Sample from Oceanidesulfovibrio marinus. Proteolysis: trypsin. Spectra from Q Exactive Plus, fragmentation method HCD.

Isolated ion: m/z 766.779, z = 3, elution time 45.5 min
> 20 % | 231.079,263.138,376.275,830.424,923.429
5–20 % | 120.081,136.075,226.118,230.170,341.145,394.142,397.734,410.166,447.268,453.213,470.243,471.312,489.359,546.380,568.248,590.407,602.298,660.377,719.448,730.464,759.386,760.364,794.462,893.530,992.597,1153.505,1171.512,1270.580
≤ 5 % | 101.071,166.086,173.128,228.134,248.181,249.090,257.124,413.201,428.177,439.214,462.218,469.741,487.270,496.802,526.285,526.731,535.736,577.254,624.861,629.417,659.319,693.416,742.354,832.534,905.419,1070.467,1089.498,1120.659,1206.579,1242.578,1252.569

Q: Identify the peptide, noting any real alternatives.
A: (tmt)-VAAPPEVVQQAM(ox)LETIK(tmt)
Posterior probability: 99%

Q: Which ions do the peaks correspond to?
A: 101.071 Imm-Q, 230.170 intact tag, 376.275 y1, 471.312 b3, 489.359 y2, 590.407 y3, 719.448 y4, 794.462 b6, 832.534 y5, 893.530 b7, 992.597 b8, 1120.659 b9

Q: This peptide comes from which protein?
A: Helix-turn-helix transcriptional regulator (E8L03_15300, A0ABX6NKI8), residues 118 to 134.

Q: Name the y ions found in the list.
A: y1, y2, y3, y4 and y5.

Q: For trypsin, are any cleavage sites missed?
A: No missed cleavages.

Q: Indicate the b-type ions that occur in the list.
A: b3, b6, b7, b8 and b9.